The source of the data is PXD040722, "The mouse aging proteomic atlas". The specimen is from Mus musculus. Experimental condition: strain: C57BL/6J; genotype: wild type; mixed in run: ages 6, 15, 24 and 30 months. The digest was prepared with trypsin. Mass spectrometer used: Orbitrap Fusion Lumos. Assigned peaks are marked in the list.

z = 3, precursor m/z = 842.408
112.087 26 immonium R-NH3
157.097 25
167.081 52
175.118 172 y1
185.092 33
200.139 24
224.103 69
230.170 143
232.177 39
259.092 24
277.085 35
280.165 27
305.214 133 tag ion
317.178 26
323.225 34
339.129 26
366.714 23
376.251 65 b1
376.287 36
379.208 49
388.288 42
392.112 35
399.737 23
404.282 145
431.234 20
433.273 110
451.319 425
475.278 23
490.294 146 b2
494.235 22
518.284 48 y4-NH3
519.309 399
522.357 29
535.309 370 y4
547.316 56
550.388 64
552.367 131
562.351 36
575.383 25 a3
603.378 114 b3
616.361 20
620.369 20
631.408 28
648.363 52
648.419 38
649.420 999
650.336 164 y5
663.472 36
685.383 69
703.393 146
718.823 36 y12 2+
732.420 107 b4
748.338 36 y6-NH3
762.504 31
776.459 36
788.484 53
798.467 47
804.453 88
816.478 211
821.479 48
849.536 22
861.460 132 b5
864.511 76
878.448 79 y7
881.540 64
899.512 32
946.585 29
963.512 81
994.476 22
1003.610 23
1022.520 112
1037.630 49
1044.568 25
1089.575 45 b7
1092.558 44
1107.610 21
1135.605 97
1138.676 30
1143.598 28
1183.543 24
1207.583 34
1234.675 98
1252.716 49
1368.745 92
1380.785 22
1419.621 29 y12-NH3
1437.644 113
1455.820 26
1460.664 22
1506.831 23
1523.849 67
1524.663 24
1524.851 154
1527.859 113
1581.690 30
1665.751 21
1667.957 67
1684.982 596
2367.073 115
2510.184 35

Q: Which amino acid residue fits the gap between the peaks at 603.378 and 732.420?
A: The gap amounts to 129.042; the matching residue is glutamate (E) at residue mass 129.043.

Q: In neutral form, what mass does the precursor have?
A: Using (m/z − 1.00728) × 3, the mass is 2524.202 Da.

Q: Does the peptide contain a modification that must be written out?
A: Yes, it carries a TMTpro tag on the N-terminus.

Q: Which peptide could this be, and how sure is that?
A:
1. (tmtpro)-ANIEEIDANEEDIDDGFRR, probability 0.99

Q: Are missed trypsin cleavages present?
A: 1, located after R18.

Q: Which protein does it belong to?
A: Calpain-2 catalytic subunit (Capn2, O08529), residues 518 to 536 (shared; other genes: 1).